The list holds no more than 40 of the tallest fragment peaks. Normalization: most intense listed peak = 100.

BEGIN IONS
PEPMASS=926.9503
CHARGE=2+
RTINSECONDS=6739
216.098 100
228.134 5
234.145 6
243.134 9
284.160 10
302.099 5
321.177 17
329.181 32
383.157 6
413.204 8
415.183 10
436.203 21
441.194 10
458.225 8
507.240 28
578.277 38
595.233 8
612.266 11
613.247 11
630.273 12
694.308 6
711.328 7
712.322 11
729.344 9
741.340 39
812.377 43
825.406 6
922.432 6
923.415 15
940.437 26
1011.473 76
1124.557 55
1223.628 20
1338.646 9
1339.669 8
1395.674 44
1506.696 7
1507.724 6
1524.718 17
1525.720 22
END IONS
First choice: TNLEGDVLAQAYAADSSK
Certainty: very high
Modified residues: none; Molecular formula: C78H125N21O31; Calculated mass: 1851.8850 Da; Error: +0.5 ppm; Explained intensity: 92%; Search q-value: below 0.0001; From protein: Elongation factor Ts (tsf, P61331); Order not fixed by the main ion series: T1-N2, S17-K18
Assigned peaks: 216.098 b2 | 228.134 internal NL | 234.145 y2 | 243.134 internal LE | 302.099 internal EGD | 321.177 y3 | 329.181 b3 | 415.183 internal LEGD | 436.203 y4 | 441.194 b4-NH3 | 458.225 b4 | 507.240 y5 | 578.277 y6 | 612.266 b6-H2O | 613.247 b6-NH3 | 630.273 b6 | 711.328 b7-H2O | 729.344 b7 | 741.340 y7 | 812.377 y8 | 825.406 b8-NH3 | 922.432 y9-H2O | 923.415 y9-NH3 | 940.437 y9 | 1011.473 y10 | 1124.557 y11 | 1223.628 y12 | 1338.646 y13 | 1395.674 y14 | 1506.696 y15-H2O | 1524.718 y15 | 1525.720 y15 isotope

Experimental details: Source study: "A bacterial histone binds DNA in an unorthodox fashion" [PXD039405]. Whole cell extracts or sucrose-gradient fractions digested with LysC/trypsin (iST PreOmics kit); nano-LC C18 with DMSO/formic acid gradients; data-dependent positive mode on Q Exactive (HCD) or LTQ Orbitrap Velos (CID); MaxQuant label-free quantification. Recorded for this sample: organism: Bdellovibrio bacteriovorus; material: cells; extract: whole cell extract; method: Q Exactive, HCD, 120 min gradient. The peptides come from proteins digested with trypsin. Fragmentation type: HCD.